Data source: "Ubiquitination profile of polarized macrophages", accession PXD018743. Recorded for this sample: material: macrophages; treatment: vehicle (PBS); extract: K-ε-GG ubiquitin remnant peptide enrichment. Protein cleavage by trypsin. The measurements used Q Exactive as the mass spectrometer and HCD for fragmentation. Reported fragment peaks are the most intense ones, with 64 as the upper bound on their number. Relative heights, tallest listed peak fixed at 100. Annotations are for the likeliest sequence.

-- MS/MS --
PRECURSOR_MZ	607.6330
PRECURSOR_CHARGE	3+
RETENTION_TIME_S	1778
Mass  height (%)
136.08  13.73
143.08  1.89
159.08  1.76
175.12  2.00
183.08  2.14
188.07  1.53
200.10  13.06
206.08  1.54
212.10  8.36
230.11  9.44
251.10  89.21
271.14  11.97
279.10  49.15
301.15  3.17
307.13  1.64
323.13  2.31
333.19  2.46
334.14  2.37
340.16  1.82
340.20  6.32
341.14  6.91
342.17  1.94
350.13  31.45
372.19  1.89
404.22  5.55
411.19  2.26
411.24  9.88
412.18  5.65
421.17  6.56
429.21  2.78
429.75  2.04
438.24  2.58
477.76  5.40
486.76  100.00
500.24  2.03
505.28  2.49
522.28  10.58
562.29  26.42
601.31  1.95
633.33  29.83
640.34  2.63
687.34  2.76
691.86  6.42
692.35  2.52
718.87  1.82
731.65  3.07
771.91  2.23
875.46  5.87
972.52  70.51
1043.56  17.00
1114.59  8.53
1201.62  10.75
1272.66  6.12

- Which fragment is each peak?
  y1 = 175.12; y3 = 333.19; y4 = 404.22; y5 = 505.28; y6 = 562.29; y7 = 633.33; y8 = 875.46; y8++ = 438.24; y9 = 972.52; y9++ = 486.76; y10 = 1043.56; y10++ = 522.28; y11 = 1114.59; y12 = 1201.62; y12++ = 601.31; y13 = 1272.66; y16++ = 771.91; b2 = 279.10; b3 = 350.13; b4 = 421.17; y9-H2O++ = 477.76; y14-H2O++ = 691.86; y14-NH3++ = 692.35; a2 = 251.10; int(AA) = 143.08; int(AS) = 159.08; int(AQ) = 200.10; int(ASA-H2O) = 212.10; int(ASA) = 230.11; int(AAQ) = 271.14; int(ASAA) = 301.15; int(PK(+114.04)) = 340.20; int(AAQA) = 342.17; int(PK(+114.04)AGTA) = 640.34; immonium Y = 136.08

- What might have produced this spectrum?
  DYAAQASAAPK(+114.04)AGTATGR
Posterior probability: 99%
Other possibilities: none

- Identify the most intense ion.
  m/z 486.76 represents y9++, namely the last 9 residues (PKAGTATGR), charge 2+.

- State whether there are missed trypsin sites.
  Zero.

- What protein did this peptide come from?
  ATP synthase F(1) complex catalytic subunit beta, mitochondrial (Atp5f1b, P56480), residues 45 to 62.